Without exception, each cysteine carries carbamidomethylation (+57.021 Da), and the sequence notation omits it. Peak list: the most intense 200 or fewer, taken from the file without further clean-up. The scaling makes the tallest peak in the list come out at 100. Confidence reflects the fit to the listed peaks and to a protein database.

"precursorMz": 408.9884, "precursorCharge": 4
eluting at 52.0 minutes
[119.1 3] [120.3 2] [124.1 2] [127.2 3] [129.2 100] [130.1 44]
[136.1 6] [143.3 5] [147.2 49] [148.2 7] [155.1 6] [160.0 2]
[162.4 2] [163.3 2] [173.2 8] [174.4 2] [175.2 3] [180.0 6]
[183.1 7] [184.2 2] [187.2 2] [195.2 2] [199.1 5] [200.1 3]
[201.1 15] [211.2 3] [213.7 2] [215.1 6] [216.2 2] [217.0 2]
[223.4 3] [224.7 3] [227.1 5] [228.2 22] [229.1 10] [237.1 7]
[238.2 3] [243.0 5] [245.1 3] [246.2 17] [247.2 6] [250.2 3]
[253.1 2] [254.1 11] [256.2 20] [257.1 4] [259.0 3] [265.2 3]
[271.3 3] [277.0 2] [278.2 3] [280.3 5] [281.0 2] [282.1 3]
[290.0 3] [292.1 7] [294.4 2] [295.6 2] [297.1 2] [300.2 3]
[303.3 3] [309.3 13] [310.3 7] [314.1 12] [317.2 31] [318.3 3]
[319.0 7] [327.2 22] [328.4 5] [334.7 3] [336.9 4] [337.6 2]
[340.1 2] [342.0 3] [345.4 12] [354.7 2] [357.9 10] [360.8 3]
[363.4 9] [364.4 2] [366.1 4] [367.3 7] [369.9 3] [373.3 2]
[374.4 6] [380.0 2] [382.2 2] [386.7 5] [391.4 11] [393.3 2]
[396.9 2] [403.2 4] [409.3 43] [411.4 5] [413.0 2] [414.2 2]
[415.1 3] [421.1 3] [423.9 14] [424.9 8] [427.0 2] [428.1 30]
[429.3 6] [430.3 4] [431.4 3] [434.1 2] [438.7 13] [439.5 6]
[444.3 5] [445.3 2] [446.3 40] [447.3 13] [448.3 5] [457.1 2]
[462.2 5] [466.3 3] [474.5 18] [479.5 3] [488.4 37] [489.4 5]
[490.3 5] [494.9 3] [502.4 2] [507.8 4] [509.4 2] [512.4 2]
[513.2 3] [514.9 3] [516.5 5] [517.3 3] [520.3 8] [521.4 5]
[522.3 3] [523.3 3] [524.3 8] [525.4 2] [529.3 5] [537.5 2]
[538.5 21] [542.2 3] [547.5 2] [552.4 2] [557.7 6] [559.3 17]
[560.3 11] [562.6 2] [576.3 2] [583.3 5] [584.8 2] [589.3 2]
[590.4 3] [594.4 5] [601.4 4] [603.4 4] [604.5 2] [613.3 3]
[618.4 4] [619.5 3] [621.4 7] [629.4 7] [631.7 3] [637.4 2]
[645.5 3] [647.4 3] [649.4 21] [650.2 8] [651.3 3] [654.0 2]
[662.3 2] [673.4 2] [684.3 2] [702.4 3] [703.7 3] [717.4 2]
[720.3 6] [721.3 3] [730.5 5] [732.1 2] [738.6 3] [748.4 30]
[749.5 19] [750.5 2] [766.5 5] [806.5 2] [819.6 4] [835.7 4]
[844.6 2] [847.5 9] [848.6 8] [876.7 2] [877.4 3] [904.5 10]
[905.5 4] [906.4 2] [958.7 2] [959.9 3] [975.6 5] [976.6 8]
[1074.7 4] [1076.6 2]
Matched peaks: 147.2 = y1+ +K | 246.2 = y2+ +V | 317.2 = y3+ +A | 446.3 = y4+ +E | 559.3 = y5+ +L | 228.2 = b2+ +VK | 327.2 = b3+ +V | 618.4 = b6+ +PGH | 717.4 = b7+ +V | 423.9 = b8++ +E | 975.6 = b9+ +E | 488.4 = b9++ | 1074.7 = b10+ +V | 129.2 = y1-H2O+ | 447.3 = y4+ M+1
Putative peptide: VKVPGHVEEVLEAVK (secure)
Elemental formula: C74H125N19O22
Precursor error: -0.1 ppm
Intensity explained: 28%
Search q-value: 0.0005
Precursor neutral mass: 1631.924 Da
Residues the ladder does not order: V1-K2, P4-H6

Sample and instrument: Organism: Methylorubrum extorquens PA1. The sample: strain: PA1; material: bacterial cells. Protease: trypsin. Spectra were recorded on Orbitrap Fusion using HCD fragmentation. Expect fragment mass errors of up to 0.5 m/z.